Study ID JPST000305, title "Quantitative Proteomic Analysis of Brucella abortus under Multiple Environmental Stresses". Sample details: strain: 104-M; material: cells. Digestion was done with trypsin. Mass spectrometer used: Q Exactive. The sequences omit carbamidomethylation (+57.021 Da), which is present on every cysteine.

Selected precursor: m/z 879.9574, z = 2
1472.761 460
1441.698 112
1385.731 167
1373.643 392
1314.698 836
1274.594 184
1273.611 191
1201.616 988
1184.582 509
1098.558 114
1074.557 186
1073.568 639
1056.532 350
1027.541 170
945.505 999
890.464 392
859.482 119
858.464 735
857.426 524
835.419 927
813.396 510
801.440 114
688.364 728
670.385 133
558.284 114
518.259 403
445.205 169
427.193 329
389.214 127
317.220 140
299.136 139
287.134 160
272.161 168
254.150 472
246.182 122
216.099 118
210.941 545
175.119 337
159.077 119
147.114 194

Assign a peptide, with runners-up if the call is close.
SAQSALQQSGIGIEVDR
Reliability: 0.99
Other possibilities: n/a

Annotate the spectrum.
y9 945.51, y11 1201.62, y12 1314.70, y8 858.46, y6 688.36, y10 1073.57, y11-NH3 1184.58, int(SAL-H2O) 254.15, y14 1472.76, y4 518.26, y10-NH3 1056.53, y1 175.12, b5-H2O 427.19, b5 445.21, int(SAL) 272.16, y13 1385.73, b3 287.13, y3 389.21, b2 159.08, int(QS) 216.10, y7 801.44, b6 558.28

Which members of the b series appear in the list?
b2, b3, b5 and b6.

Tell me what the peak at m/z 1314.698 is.
Peak m/z 1314.698 -> y12: the last 12 residues (LQQSGIGIEVDR), charge 1+.

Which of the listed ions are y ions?
y1, y3, y4, y6, y7, y8, y9, y10, y11, y12, y13 and y14.

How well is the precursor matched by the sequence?
Theory gives m/z 879.9527; the error is then +5.4 ppm.